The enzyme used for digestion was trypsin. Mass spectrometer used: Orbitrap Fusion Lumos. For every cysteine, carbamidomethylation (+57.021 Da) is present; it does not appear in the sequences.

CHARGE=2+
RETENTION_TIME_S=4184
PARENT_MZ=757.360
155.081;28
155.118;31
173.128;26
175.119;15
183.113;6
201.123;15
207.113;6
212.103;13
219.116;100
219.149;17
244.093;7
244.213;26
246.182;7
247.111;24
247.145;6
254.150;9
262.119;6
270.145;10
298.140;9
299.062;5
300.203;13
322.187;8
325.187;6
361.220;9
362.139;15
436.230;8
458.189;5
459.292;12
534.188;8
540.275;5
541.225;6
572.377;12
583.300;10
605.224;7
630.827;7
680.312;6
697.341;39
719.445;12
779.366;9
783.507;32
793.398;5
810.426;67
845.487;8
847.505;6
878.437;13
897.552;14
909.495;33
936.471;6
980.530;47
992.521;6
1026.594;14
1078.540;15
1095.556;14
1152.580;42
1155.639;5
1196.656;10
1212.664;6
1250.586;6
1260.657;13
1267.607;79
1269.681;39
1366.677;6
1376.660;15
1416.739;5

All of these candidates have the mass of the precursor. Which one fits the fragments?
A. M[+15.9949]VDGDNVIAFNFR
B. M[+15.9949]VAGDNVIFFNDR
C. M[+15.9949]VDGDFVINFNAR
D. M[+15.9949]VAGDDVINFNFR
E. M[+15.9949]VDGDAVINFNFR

Answer: E

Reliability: secure
Peak annotations: 219.116 (a2), 1267.607 (y11), 810.426 (y6), 980.530 (y8), 1152.580 (y10), 697.341 (y5), 909.495 (y7), 247.111 (b2), 362.139 (b3), 1078.540 (y9-NH3), 175.119 (y1), 1095.556 (y9), 583.300 (y4), 298.140 (b3-CH4SO), 534.188 (b5), 436.230 (y3), 322.187 (y2), 605.224 (b6), 244.093 (int. GDA), 541.225 (b6-CH4SO), 1366.677 (y12), 1250.586 (y11-NH3), 262.119 (int. NF), 680.312 (y5-NH3), 183.113 (b2-CH4SO), 793.398 (y6-NH3)